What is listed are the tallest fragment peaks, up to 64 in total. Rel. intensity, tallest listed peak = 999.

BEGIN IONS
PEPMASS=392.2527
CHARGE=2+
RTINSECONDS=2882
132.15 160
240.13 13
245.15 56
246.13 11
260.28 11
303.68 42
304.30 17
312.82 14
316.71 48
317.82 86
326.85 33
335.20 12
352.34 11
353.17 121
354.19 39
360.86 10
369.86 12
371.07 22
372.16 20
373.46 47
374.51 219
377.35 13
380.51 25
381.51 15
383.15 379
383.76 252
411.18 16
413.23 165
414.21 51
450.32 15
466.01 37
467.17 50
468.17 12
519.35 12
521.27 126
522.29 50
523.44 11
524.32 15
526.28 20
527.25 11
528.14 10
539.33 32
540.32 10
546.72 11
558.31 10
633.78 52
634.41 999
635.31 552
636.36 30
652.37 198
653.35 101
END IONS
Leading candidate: EKIPAIL
Assignment confidence: 99%
Modifications: none; Elemental formula: C37H66N8O10; Calculated monoisotopic mass: 782.4902 Da; Mass error: +0.8 ppm; Bond coverage: 4 of 6; Protein match: Transmembrane protein 176B (Tmem176b, Q9R1Q6); Protein's organism: Mus musculus; Measured neutral mass: 782.491 Da; Residues whose order the peaks leave open: E1-K2, P4-A5
Peak assignments: 132.15 [y_1], 245.15 [y_2], 413.23 [y_4], 526.28 [y_5], 371.07 [b_3], 539.33 [b_5], 652.37 [b_6], 353.17 [b_3-H2O], 521.27 [b_5-H2O], 634.41 [b_6-H2O], 317.82 [b_6-H2O^2], 383.15 [parent-H2O^2], 414.21 [y_4 M+1], 540.32 [b_5 M+1], 635.31 [b_6-H2O M+1], 653.35 [b_6 M+1]

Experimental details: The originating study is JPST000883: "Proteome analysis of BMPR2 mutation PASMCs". The biological material was derived from Mus musculus. Sample details: material: pulmonary artery smooth muscle cells; genotype: BMPR2 mutant, PERK conditional knockout; treatment: hypoxia. enzyme=trypsin. MS instrument: Orbitrap Fusion ETD. Fragment tolerance: 0.5 m/z.